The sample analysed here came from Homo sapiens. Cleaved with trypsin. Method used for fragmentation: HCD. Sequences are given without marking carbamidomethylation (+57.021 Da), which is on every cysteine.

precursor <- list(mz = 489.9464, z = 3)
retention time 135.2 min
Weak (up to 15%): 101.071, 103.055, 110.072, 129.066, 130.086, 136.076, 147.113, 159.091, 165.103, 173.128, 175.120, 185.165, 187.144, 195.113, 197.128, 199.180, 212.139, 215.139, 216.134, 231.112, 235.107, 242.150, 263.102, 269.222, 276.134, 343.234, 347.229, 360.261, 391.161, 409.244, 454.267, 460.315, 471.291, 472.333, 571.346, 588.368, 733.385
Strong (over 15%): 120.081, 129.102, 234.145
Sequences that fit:
#1 KTIQFDFQILSK (99%)
Modified residues: none
Chemical formula: C69H110N16O19
Mass error: +2.8 ppm
Explained intensity: 79%
Bond coverage: 8 of 11
Protein: Integrin alpha-5 (ITGA5, P08648)
Position in protein: 759-770
Protein's organism: Homo sapiens
Order not fixed by the main ion series: K1-I3, F5-D6
Fragment ions: imm Q = 101.07 | imm F = 120.08 | y(1)-H2O = 129.10 | y(1)-NH3 = 130.09 | y(1) = 147.11 | internal-TI-CO = 187.14 | internal-TI-H2O = 197.13 | b(2)-H2O = 212.14 | internal-TI = 215.14 | y(2)-H2O = 216.13 | y(2) = 234.15 | internal-FD-CO = 235.11 | internal-IQ = 242.15 | internal-FD = 263.10 | internal-QF = 276.13 | b(3) = 343.23 | y(3) = 347.23 | internal-QFD = 391.16 | b(4)-NH3 = 454.27 | y(4) = 460.32 | b(4) = 471.29 | y(5)-NH3 = 571.35 | y(5) = 588.37 | b(6) = 733.39